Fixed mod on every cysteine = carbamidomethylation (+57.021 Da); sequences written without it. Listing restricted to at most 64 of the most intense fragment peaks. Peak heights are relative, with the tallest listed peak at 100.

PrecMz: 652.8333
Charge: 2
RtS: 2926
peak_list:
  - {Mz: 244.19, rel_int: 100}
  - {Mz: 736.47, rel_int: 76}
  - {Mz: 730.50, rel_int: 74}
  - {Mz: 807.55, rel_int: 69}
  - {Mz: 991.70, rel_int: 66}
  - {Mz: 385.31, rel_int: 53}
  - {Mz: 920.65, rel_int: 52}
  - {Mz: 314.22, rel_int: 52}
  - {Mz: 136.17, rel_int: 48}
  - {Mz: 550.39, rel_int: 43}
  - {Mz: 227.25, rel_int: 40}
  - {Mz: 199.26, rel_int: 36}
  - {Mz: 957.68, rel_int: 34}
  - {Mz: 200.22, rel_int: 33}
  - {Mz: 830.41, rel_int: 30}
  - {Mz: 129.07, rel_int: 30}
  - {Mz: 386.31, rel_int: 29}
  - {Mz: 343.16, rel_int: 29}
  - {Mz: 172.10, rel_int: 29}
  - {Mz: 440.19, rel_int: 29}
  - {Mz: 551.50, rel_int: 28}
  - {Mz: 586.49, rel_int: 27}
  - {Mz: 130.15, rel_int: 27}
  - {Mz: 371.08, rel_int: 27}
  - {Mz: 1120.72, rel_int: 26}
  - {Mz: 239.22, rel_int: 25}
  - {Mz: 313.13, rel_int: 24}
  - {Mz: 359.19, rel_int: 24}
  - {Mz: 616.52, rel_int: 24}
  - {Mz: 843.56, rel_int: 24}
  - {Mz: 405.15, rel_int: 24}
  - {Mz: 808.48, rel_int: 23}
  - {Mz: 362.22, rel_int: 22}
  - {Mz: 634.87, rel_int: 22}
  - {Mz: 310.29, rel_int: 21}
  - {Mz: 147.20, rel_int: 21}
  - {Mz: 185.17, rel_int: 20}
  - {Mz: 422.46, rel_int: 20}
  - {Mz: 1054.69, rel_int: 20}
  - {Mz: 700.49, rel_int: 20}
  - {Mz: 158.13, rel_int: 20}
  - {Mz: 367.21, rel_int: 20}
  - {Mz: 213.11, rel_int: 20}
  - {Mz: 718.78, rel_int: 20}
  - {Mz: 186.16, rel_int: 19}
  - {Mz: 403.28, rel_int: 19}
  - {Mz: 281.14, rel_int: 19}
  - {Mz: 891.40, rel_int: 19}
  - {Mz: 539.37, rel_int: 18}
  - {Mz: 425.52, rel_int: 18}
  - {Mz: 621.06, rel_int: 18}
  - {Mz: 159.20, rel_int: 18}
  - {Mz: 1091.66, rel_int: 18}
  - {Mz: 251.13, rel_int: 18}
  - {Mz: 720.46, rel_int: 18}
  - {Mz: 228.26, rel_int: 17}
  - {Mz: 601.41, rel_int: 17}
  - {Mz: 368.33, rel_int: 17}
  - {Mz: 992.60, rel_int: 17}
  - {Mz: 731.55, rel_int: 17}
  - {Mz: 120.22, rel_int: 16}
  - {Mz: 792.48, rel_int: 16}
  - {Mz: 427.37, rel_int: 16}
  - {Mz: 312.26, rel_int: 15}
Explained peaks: y1 at 147.20, y3 at 403.28, y4 at 550.39, y6 at 736.47, y7 at 807.55, y8 at 920.65, y9 at 991.70, b2 at 186.16, b3 at 314.22, b4 at 385.31, b4-H2O at 367.21, a2 at 158.13, imm(F) at 120.22, y7 isotope at 808.48, y9 isotope at 992.60
Peptide: NAQALAGEFQQK
Confidence: confident
Modified residues: none; Formula: C56H89N17O19; Explained intensity: 31%; Backbone bonds with an ion: 8 of 11; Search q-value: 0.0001; Species: Deinococcus radiodurans; Order not fixed by the main ion series: N1-A2, G7-E8

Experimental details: Cleaved with trypsin. Fragmentation mode: HCD. MS2 resolution: low (0.5 m/z tolerance).